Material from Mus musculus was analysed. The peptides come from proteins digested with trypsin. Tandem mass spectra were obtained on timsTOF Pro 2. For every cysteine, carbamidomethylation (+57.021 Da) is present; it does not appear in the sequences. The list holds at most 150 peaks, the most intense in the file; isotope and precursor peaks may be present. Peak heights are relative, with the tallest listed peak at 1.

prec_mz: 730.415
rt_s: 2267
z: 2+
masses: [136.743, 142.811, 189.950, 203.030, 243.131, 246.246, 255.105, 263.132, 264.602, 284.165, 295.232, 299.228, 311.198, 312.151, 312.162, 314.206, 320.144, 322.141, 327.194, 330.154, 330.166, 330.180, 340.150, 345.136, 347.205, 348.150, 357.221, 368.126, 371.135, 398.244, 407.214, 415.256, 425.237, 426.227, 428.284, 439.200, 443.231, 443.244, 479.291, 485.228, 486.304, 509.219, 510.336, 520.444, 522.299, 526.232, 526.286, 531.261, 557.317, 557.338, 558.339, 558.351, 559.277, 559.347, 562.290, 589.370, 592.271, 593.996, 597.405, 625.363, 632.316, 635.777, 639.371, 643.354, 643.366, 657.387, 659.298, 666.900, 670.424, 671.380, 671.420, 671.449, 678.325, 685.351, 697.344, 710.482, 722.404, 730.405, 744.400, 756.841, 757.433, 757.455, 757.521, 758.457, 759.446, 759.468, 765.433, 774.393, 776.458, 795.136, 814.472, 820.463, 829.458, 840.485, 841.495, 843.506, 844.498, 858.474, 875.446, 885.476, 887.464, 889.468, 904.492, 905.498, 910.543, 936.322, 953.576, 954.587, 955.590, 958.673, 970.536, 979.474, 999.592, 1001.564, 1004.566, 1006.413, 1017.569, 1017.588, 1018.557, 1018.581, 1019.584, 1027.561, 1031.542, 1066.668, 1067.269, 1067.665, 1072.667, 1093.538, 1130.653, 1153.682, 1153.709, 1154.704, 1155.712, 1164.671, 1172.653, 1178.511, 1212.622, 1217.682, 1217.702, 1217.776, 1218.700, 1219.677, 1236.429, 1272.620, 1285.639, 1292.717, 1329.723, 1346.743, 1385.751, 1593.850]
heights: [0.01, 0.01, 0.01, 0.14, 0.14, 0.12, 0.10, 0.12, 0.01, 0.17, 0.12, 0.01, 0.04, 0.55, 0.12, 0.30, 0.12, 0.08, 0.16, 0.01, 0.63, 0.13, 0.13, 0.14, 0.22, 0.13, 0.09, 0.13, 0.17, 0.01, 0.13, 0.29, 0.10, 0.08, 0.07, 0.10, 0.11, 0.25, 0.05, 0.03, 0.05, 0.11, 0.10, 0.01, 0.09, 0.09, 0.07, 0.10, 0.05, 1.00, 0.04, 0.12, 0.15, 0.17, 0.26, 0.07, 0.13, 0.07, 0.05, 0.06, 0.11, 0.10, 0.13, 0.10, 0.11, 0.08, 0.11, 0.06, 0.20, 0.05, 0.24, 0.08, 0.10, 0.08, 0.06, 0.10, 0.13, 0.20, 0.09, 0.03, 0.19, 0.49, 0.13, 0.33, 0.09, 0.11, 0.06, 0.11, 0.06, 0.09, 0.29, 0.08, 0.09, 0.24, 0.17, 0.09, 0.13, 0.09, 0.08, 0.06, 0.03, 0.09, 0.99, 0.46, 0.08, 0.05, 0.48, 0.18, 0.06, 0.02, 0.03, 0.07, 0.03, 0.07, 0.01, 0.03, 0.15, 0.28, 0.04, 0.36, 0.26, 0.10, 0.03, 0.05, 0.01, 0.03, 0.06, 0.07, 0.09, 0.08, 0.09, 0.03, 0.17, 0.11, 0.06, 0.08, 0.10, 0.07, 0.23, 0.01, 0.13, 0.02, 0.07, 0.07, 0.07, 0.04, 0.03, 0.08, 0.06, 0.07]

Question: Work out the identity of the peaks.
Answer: 347.205 is y3 | 557.338 is y5 | 670.424 is y6 | 757.455 is y7 | 904.492 is y8 | 1017.569 is y9 | 1130.653 is y10 | 1217.682 is y11 | 1346.743 is y12 | 243.131 is b2 | 330.166 is b3 | 443.244 is b4 | 330.180 is y3-NH3 | 840.485 is y8-CH4SO | 887.464 is y8-NH3 | 953.576 is y9-CH4SO | 557.317 is y10-NH3^2+ | 1329.723 is y12-NH3 | 312.151 is b3-H2O | 425.237 is b4-H2O | 639.371 is b6-CH4SO | 685.351 is b6-H2O | 885.476 is b8-H2O | 415.256 is a4 | 314.206 is int. SIL | 558.339 is y5 isotope | 758.457 is y7 isotope | 841.495 is y8-CH4SO isotope | 905.498 is y8 isotope | 954.587 is y9-CH4SO isotope | 955.590 is y9-CH4SO 2nd isotope

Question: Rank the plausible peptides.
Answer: IESILM(+15.99)SLPLTAR
How sure: 99%

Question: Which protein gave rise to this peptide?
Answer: Oxygen-dependent coproporphyrinogen-III oxidase, mitochondrial (Cpox, P36552), residues 403 to 415.

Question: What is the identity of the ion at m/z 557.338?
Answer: m/z 557.338: y5, the last 5 residues (PLTAR), charge 1+.

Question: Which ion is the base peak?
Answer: That peak, m/z 557.338, is y5: the last 5 residues (PLTAR), charge 1+.